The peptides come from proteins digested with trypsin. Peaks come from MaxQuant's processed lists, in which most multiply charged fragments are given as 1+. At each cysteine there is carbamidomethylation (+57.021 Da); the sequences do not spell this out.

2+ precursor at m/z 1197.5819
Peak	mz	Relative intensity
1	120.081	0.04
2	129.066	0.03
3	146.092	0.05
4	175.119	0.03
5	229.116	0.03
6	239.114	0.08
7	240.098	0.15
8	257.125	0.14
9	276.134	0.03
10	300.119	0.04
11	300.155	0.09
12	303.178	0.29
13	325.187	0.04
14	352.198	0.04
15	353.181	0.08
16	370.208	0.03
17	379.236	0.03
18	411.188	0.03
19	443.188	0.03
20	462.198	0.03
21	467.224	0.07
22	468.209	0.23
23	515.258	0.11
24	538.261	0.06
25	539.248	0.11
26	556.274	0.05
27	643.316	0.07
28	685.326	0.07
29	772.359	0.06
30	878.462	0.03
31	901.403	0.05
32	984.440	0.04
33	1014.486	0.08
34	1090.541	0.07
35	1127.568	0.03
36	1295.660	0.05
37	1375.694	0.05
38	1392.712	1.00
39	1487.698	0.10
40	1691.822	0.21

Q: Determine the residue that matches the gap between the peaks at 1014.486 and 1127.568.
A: For a gap of 113.082, the match is leucine or isoleucine (L/I), with residue mass 113.084.

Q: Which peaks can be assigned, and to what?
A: 175.119: y1 +R | 303.178: y2 +Q | 515.258: y4 +PD | 643.316: y5 +Q | 772.359: y6 +E | 901.403: y7 +E | 1014.486: y8 +L | 1127.568: y9 +I | 1295.660: y11 +PA | 1392.712: y12 +P | 1691.822: y15 +PSD | 257.125: b2 +QQ | 370.208: b3 +I | 556.274: b5 +DA | 1375.694: y12-NH3 | 239.114: b2-H2O | 240.098: b2-NH3 | 352.198: b3-H2O | 353.181: b3-NH3 | 467.224: b4-H2O | 468.209: b4-NH3 | 538.261: b5-H2O | 539.248: b5-NH3 | 685.326: b6-H2O | 984.440: b9-H2O | 229.116: int. ID | 300.119: int. PSD | 300.155: int. IDA | 379.236: int. PPAI | 120.081: immonium F

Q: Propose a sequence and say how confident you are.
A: QQIDAFPSDPPAILEEQPDQR
Confidence in the match: 0.99
Alternatives: none in contention

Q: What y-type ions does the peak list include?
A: y1, y2, y4, y5, y6, y7, y8, y9, y11, y12 and y15.